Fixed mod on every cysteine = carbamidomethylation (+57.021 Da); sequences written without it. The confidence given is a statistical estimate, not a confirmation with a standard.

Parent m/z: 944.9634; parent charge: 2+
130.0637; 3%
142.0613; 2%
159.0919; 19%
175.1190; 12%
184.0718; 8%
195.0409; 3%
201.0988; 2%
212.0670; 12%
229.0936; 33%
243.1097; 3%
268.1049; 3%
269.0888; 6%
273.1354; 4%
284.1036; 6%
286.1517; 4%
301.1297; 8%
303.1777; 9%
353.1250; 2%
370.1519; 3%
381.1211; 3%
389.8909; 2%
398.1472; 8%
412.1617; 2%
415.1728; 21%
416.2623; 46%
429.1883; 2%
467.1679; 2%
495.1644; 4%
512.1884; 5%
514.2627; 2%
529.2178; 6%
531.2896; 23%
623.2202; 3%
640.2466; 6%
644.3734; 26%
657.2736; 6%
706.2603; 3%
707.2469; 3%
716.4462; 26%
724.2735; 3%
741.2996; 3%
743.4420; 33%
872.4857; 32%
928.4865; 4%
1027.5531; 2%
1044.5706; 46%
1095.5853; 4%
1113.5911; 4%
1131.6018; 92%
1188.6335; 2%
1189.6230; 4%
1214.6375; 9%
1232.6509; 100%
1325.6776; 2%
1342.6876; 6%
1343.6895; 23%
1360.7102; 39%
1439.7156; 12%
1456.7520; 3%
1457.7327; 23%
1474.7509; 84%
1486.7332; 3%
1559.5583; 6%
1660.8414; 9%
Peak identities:
175.1190 → y1
303.1777 → y2
416.2623 → y3
531.2896 → y4
644.3734 → y5
743.4420 → y6
872.4857 → y7
1044.5706 → y9
1131.6018 → y10
1232.6509 → y11
1360.7102 → y12
1474.7509 → y13
1660.8414 → y14
229.0936 → b2
415.1728 → b3
529.2178 → b4
657.2736 → b5
286.1517 → y2-NH3
514.2627 → y4-NH3
1027.5531 → y9-NH3
1113.5911 → y10-H2O
1214.6375 → y11-H2O
1342.6876 → y12-H2O
1343.6895 → y12-NH3
1456.7520 → y13-H2O
1457.7327 → y13-NH3
212.0670 → b2-NH3
398.1472 → b3-NH3
512.1884 → b4-NH3
640.2466 → b5-NH3
741.2996 → b6-NH3
201.0988 → a2
243.1097 → int. NQ
273.1354 → int. NW-CO
301.1297 → int. NW
429.1883 → int. WNQ
159.0919 → Imm-W
Sequences that fit:
- NNWNQTSTAEVLDIQR | 0.99
Modified residues: none | Calculated monoisotopic mass: 1887.9075 Da | Mass error: +2.5 ppm | Bond coverage: 13 of 15 | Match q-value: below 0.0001 | Protein: GAF domain-containing protein (FUT82_07225, A0A0B7GTQ0) | Location: 472-487 | Neutral mass: 1887.912 Da | Residues whose order the peaks leave open: T8-A9

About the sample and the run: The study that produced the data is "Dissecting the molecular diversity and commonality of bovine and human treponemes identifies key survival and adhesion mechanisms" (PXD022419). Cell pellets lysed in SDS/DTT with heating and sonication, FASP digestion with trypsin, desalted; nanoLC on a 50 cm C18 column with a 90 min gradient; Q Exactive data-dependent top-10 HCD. The sample: organism: Treponema phagedenis; material: cell pellet. Proteolysis was carried out with trypsin. The measurements were made on Q Exactive.